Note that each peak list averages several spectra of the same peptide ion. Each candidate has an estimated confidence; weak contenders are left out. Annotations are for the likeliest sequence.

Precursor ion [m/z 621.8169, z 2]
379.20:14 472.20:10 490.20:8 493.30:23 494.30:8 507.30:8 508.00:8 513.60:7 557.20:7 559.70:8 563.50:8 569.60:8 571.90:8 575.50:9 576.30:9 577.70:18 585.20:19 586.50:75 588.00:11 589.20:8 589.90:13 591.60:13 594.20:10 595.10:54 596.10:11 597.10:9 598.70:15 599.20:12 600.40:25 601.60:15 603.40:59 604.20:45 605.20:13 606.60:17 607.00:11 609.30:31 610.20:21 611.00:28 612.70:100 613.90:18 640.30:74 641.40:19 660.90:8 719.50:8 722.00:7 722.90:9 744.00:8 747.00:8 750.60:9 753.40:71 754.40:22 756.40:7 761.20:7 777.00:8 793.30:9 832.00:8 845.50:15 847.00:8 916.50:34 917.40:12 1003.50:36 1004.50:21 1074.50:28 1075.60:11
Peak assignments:
ion	m/z
y3 +GFR	379.20
y4 +N	493.30
y5 +F	640.30
y6 +L	753.40
y7 +Y	916.50
y8 +S	1003.50
y9 +A	1074.50
y10^2 +P	586.50
b5	490.20
b6 +L	603.40
b5-18	472.20
parent-18^2	612.70
y4 iso1	494.30
y5 iso1	641.40
y6 iso1	754.40
y7 iso1	917.40
y8 iso1	1004.50
y9 iso1	1075.60
Proposed peptides:
- APASYLFNGFR (confidence 99%)
Elemental formula: C59H83N15O15; Calculated monoisotopic mass: 1241.6193 Da; Matched intensity: 50%; Cleavages seen: 8 of 10; From protein: UPF0644 protein PB2B4.06 (SPAPB2B4.06, Q9HDW5); Protein positions: 13-23; Residues the ladder does not order: G9-R11

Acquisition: The sample under study is from Schizosaccharomyces pombe. Ion dissociation was performed by CID. Fragment m/z values are accurate only to about 0.5.